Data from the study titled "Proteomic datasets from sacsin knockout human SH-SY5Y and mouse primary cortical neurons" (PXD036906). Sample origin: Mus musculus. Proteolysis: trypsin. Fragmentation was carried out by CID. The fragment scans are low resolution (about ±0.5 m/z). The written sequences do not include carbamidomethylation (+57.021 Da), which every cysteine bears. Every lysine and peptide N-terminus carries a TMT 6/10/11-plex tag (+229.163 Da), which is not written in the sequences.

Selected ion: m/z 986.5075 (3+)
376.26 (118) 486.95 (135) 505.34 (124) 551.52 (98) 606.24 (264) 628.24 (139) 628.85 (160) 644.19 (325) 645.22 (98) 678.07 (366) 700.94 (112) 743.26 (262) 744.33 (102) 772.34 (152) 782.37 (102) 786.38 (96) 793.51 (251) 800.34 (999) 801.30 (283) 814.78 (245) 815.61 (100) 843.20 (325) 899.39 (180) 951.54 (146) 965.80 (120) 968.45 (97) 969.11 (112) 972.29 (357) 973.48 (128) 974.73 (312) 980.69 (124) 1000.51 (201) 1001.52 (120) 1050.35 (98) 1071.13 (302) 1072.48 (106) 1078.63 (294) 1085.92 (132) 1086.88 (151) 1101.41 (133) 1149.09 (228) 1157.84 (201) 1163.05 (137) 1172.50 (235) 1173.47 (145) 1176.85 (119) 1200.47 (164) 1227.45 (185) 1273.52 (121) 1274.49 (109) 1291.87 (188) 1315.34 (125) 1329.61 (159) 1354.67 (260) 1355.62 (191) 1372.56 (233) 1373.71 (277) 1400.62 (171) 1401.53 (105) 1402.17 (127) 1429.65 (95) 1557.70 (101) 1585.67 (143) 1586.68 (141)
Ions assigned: 376.26 = y1 | 606.24 = y3 | 743.26 = y4 | 800.34 = y5 | 899.39 = y6 | 1000.51 = y7 | 1200.47 = y9 | 1329.61 = y10 | 1400.62 = y11 | 700.94 = y11^2 | 1585.67 = y13 | 793.51 = y13^2 | 1315.34 = y23^2 | 644.19 = b4 | 772.34 = b5 | 972.29 = b7 | 1101.41 = b8 | 1172.50 = b9 | 1273.52 = b10 | 1372.56 = b11 | 1429.65 = b12 | 1557.70 = b13 | 814.78 = b14^2 | 1227.45 = b22^2 | 1354.67 = b11-H2O | 843.20 = y14^2 or b6 | 980.69 = precursor-H2O^3 | 645.22 = b4 iso1 | 801.30 = y5 iso1 | 973.48 = b7 iso1 | 1001.52 = y7 iso1 | 1173.47 = b9 iso1 | 1274.49 = b10 iso1 | 1355.62 = b11-H2O iso1 | 1401.53 = y11 iso1 | 1586.68 = y13 iso1
Peptide call: VTVDQAEEATVGQAEEATVGHTEK
Certainty: 0.99
Lower-ranked matches: -
Modifications: only the fixed ones | Formula: C119[13C]8H207N31[15N]2O47 | Share of listed intensity explained: 62% | Bond coverage: 19 of 23 | Protein's organism: Mus musculus | Precursor neutral mass: 2956.501 Da | Order taken from the database: T2-D4, A6-E7, E16-A17